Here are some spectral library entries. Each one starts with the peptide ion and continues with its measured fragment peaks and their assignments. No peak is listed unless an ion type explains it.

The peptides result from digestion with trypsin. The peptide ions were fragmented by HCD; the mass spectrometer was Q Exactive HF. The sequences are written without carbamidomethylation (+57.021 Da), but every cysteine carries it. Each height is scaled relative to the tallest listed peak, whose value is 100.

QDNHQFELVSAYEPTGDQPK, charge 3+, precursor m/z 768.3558
129.102 11 y1-H2O
136.076 37 imm Y
147.113 8 y1
187.108 7 internal VS
216.098 9 a2
235.107 4 internal AY
244.165 9 y2
258.145 4 internal VSA
293.113 13 internal YE
322.140 7 internal SAY
354.216 6 y3-H2O
355.197 7 y3-NH3
371.691 28 y7²⁺
441.180 4 b7-H2O²⁺
450.187 17 b7²⁺
451.181 4 internal SAYE
497.720 9 b8-H2O²⁺
499.216 8 internal PTGDQ
506.728 28 b8²⁺
544.267 10 y5
556.261 7 b9²⁺
590.772 29 b10-H2O²⁺
599.776 8 b10²⁺
626.288 7 b11-H2O²⁺
645.319 9 y6
742.373 100 y7
853.407 10 y8-H2O
871.408 22 y8
882.339 8 b7-NH3
899.363 22 b7
995.428 9 b8-NH3
1012.449 21 b8
1034.481 31 y9
1105.519 10 y10
1111.510 13 b9
1192.550 21 y11
Confidence: 99%

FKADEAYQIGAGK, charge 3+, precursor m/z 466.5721
101.071 5 imm Q
120.081 40 imm F
129.103 38 y1-H2O
130.086 4 y1-NH3
136.076 100 imm Y
147.113 12 y1
171.114 4 internal IG
186.124 6 y2-H2O
187.071 4 internal AD
200.139 3 internal KA
204.135 21 y2
275.171 6 y3
332.193 44 y4
445.275 33 y5
556.308 22 y6-NH3
573.338 15 y6
591.279 7 b5
662.308 22 b6
736.401 5 y7
825.378 6 b7
Confidence: 99%

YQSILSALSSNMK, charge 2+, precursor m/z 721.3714
129.103 2 y1-H2O
136.076 100 imm Y
147.113 3 y1
173.128 3 internal SI-CO
201.123 6 internal SI
202.083 2 internal SN
216.098 2 internal QS
264.134 6 a2
275.102 29 b2-NH3
278.155 3 y2
292.129 79 b2
296.195 3 internal SIL-H2O
311.171 3 internal QSI-H2O
314.206 2 internal SIL
329.181 3 internal QSI
361.151 37 b3-H2O
362.137 2 b3-NH3
375.174 2 y3-NH3
379.161 29 b3
392.196 9 y3
474.235 21 b4-H2O
479.225 13 y4
492.244 3 b4
566.261 26 y5
587.316 3 b5-H2O
679.344 17 y6
750.384 18 y7
837.414 63 y8
950.498 63 y9
1063.587 17 y10
1150.612 80 y11
Confidence: 99%

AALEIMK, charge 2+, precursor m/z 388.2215
115.087 69 a2
129.102 53 y1-H2O
130.086 100 y1-NH3
143.082 37 b2
147.113 67 y1
260.144 6 y2-H2O
278.155 48 y2
314.173 8 internal ALE
356.218 23 internal LEI
391.235 45 y3
502.268 6 y4-H2O
520.280 38 y4
633.365 89 y5
704.400 36 y6
Confidence: 98%